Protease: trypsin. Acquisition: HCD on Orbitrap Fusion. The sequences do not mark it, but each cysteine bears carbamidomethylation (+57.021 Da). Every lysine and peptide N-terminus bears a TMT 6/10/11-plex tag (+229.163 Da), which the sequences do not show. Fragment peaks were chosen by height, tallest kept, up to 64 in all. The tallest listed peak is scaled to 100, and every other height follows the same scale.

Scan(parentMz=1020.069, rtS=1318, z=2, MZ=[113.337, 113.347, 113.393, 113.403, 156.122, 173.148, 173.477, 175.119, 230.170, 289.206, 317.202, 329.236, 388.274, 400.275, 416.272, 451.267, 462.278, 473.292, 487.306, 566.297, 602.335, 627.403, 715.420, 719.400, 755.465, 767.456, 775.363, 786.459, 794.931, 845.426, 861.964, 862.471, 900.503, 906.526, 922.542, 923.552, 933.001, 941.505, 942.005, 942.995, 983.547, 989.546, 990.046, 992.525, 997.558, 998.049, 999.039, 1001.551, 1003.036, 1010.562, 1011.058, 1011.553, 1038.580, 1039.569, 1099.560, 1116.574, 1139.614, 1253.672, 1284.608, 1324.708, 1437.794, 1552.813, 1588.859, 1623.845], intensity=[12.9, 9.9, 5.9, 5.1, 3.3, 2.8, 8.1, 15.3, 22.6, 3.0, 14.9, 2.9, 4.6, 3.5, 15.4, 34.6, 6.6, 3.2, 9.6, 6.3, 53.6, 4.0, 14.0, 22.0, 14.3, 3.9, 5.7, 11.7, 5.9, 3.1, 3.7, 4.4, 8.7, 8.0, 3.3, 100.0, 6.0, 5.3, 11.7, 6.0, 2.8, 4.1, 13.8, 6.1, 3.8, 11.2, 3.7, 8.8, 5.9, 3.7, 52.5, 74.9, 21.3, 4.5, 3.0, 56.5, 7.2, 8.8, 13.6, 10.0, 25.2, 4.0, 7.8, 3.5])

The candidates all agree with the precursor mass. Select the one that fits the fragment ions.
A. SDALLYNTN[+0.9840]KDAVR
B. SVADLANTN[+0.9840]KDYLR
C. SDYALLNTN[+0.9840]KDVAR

SVADLANTN[+0.9840]KDYLR (B).

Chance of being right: 0.90
Peak annotations: y1 175.119, y3 451.267, y4 566.297, y5 923.552, y6 1038.580, y8 1253.672, y9 1324.708, y10 1437.794, y10(2+) 719.400, y11 1552.813, y12 1623.845, y13(2+) 861.964, b1 317.202, b2 416.272, b3 487.306, b4 602.335, b5 715.420, b6 786.459, b7 900.503, b8 1001.551, b9 1116.574, b11 1588.859, b11(2+) 794.931, b13(2+) 933.001, y5-NH3 906.526, a1 289.206, a2 388.274, precursor-H2O(2+) 1011.058, precursor-NH3(2+) 1011.553, int(N[+0.9840]K) 473.292, cleaved tag 230.170, y13(2+) iso1 862.471